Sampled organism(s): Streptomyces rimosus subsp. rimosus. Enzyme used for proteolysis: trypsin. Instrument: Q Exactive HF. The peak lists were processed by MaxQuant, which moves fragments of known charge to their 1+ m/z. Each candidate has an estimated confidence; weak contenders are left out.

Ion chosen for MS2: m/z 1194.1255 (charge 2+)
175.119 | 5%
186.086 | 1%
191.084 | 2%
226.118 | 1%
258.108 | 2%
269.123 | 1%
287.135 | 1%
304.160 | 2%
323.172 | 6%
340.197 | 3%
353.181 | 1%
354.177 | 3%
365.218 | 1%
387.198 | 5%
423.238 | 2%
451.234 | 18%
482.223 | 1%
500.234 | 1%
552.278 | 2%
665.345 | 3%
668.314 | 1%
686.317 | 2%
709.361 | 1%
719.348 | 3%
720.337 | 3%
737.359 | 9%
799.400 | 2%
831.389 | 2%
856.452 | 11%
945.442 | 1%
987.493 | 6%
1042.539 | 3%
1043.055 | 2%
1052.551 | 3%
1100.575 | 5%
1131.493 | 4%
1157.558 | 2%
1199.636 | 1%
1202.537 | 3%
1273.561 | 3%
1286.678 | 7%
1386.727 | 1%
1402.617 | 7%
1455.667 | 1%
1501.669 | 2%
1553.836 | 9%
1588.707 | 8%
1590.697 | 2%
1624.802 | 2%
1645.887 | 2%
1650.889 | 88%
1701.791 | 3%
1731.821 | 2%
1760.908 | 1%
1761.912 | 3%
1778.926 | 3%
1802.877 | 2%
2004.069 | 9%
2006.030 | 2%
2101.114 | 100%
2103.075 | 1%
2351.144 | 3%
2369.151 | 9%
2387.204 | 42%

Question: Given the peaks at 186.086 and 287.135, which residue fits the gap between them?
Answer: Difference 101.049, in line with threonine (T) (residue mass 101.048).

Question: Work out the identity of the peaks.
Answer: 175.119 (y1) | 304.160 (y2) | 856.452 (y7) | 987.493 (y8) | 1100.575 (y9) | 1199.636 (y10) | 1286.678 (y11) | 1553.836 (y14) | 1650.889 (y15) | 2004.069 (y18) | 2101.114 (y19) | 186.086 (b2) | 287.135 (b3) | 737.359 (b7) | 1761.912 (y16-NH3) | 1042.539 (y19-NH3²⁺) | 269.123 (b3-H2O) | 719.348 (b7-H2O) | 720.337 (b7-NH3) | 709.361 (a7) | 226.118 (int(PQ)) | 323.172 (int(PPQ)) | 354.177 (int(PQQ)) | 365.218 (int(PPAV))

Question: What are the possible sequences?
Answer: NATPPQQPPAVSVIMPVLNEER
Confidence: confident

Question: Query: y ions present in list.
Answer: y1, y2, y7, y8, y9, y10, y11, y14, y15, y18 and y19.

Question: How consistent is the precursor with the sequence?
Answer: Calculation gives m/z 1194.1230, hence an error of +2.1 ppm.